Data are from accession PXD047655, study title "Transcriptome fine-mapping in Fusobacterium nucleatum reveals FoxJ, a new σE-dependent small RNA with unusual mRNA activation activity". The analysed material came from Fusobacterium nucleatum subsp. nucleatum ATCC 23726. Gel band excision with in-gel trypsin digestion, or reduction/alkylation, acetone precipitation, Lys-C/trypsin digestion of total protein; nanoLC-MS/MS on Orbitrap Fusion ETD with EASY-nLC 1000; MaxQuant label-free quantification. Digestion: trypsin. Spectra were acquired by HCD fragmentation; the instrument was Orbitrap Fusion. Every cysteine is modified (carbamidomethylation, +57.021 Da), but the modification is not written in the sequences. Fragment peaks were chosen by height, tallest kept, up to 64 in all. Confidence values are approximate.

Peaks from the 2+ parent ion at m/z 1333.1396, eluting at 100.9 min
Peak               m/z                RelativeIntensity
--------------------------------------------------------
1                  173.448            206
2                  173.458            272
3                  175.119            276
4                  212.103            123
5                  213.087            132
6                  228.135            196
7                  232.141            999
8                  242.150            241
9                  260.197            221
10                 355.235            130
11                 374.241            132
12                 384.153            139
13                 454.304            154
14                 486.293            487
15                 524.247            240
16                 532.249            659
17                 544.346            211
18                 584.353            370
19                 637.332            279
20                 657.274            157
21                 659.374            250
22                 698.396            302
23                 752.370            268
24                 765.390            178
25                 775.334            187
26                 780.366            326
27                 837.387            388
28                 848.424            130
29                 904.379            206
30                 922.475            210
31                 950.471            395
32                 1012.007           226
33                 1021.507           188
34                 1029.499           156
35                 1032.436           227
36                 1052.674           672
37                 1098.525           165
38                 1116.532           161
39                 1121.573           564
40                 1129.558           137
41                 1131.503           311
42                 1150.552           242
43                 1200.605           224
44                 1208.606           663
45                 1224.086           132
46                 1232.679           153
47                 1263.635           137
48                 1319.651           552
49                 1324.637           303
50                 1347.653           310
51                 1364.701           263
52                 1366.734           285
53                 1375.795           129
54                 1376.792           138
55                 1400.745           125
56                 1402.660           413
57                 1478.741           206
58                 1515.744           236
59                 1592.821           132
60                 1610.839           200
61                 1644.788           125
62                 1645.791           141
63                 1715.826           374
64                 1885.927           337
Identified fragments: 175.119 -> y1, 228.135 -> b3, 232.141 -> y2, 242.150 -> GIA internal, 532.249 -> y5, 752.370 -> a8, 775.334 -> y7, 780.366 -> b8, 837.387 -> b9, 904.379 -> y8, 922.475 -> a10, 950.471 -> b10, 1012.007 -> y19^2, 1021.507 -> b11, 1032.436 -> y9, 1131.503 -> y10, 1150.552 -> b12, 1263.635 -> b13, 1324.637 -> parent-NH3^2, 1402.660 -> y13, 1515.744 -> y14, 1644.788 -> y15, 1645.791 -> y15 isotope, 1715.826 -> y16, 1885.927 -> y18
Putative peptide: GGLSEAQHGIAELGTIVQEQDNADGR
Posterior probability: 99%
Calculated mass: 2664.2739 Da
Error: -3.5 ppm
Share of listed intensity explained: 45%
Protein match: LUD domain-containing protein (HMPREF0397_1652, D5REL7)
Position in protein: 85-110
Neutral mass: 2664.265 Da
Residues whose order the peaks leave open: G1-L3, S4-Q7, G14-I16, Q20-D21, N22-D24